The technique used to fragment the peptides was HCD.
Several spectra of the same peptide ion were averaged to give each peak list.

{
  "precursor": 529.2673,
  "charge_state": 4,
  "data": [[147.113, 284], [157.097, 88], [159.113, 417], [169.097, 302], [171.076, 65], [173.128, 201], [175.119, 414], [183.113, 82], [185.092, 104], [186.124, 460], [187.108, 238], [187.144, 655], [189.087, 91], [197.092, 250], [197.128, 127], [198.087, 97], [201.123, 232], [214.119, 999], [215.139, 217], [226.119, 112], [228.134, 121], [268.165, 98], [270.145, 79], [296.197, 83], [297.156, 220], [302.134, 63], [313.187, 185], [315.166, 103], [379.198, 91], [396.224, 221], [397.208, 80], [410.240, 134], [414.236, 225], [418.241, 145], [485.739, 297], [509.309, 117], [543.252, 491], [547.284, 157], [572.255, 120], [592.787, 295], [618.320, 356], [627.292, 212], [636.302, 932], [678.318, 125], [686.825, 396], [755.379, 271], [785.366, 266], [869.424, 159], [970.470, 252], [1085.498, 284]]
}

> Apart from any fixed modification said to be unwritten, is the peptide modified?
No modifications to list.

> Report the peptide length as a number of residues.
It contains 19 residues.

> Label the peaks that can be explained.
y1 +K at 147.113, y3 +RD at 418.241, y4 +E at 547.284, y5 +A at 618.320, y6 +H at 755.379, y7 +N at 869.424, y8 +T at 970.470, y8^2+ at 485.739, y9 +D at 1085.498, y9^2+ at 543.252, y10^2+ +V at 592.787, y11^2+ +S at 636.302, y12^2+ +T at 686.825, b2 +VN at 214.119, b3 +V at 313.187, b4 +T at 414.236, y11-18^2+ at 627.292, y12-17^2+ at 678.318, y14-18^2+ at 785.366, b2-17 at 197.092, b4-18 at 396.224, b4-17 at 397.208, b5-18 at 509.309, a2 at 186.124, internal SV-28 at 159.113, internal SV-18 at 169.097, internal TS-18 at 171.076, internal VT-28 at 173.128, internal VT-18 at 183.113, internal SV at 187.108, internal TI-28 at 187.144, internal TS at 189.087, internal TI-18 at 197.128, internal VT at 201.123, internal TI at 215.139, internal IN at 228.134, internal NVT-18 at 297.156, internal SVD at 302.134, internal NVT at 315.166

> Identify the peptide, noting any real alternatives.
VNVTINTTSVDTNHAERDK, 99%

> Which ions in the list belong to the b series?
b2, b3 and b4.